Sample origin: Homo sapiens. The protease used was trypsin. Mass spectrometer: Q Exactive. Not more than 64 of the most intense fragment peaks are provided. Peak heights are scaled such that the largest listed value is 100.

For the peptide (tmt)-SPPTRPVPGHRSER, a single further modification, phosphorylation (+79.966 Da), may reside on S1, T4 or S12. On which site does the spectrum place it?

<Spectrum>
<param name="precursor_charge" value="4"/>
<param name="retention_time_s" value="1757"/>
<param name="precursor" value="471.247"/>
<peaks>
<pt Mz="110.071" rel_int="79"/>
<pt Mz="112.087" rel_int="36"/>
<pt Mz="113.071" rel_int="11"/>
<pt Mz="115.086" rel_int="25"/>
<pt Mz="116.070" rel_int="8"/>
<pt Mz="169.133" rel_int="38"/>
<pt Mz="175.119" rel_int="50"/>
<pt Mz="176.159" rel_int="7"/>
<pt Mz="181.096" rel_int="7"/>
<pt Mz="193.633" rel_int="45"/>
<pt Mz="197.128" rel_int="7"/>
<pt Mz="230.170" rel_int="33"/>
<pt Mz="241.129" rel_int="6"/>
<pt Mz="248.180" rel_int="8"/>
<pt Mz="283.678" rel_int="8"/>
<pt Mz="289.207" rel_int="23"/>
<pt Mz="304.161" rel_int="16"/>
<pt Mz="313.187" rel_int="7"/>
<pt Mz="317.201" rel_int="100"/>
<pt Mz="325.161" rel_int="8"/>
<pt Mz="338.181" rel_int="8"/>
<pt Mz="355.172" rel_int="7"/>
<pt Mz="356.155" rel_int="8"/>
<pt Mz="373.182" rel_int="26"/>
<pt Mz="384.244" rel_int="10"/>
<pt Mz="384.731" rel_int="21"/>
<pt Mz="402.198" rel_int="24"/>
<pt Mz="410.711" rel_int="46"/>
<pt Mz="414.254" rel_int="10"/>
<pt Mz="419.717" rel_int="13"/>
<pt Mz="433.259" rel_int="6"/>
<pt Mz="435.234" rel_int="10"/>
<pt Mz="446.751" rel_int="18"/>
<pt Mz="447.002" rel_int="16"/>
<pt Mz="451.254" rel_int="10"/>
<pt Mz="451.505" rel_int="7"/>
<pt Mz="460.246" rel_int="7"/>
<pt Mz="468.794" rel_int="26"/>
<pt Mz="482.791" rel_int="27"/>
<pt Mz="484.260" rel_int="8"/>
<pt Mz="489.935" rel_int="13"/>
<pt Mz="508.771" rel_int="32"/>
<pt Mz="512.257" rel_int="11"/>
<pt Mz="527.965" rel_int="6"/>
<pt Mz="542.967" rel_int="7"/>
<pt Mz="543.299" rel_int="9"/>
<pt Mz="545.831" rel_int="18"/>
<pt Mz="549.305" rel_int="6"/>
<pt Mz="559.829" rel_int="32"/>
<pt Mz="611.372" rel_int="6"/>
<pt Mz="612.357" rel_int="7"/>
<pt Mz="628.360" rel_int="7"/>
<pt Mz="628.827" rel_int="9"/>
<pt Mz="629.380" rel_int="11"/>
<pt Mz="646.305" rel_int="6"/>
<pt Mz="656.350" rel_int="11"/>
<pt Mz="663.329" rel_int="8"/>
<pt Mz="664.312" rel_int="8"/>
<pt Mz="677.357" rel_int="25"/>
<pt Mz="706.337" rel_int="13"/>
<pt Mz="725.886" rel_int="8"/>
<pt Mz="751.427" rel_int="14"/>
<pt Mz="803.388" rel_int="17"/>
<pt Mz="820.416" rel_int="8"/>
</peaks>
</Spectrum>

Modification site S12, peptide (tmt)-SPPTRPVPGHRS(ph)ER. The observation of b5++ at 384.731, b7++ at 482.791 and b9++ at 559.829 is consistent with S12 and inconsistent with T4. Localization to S12 is in line with b1 at 317.201, b7++ at 482.791 and b9++ at 559.829; localization to S1 is not.

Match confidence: 0.99
Annotation:
110.071,imm(H)
112.087,imm(R-NH3)
169.133,internal PV-CO
175.119,y1
197.128,internal PV
230.170,cleaved tag
289.207,a1
304.161,y2
317.201,b1
373.182,y3-H3PO4
384.731,b5++
410.711,y7-H3PO4++
414.254,b2
433.259,b6++
446.751,prec-H3PO4++++
447.002,prec-H3PO4++++ isotope
460.246,y8-H3PO4++
482.791,b7++
508.771,y9-H3PO4++
559.829,b9++
612.357,b4
628.360,b10++
751.427,b5-NH3
820.416,y7-H3PO4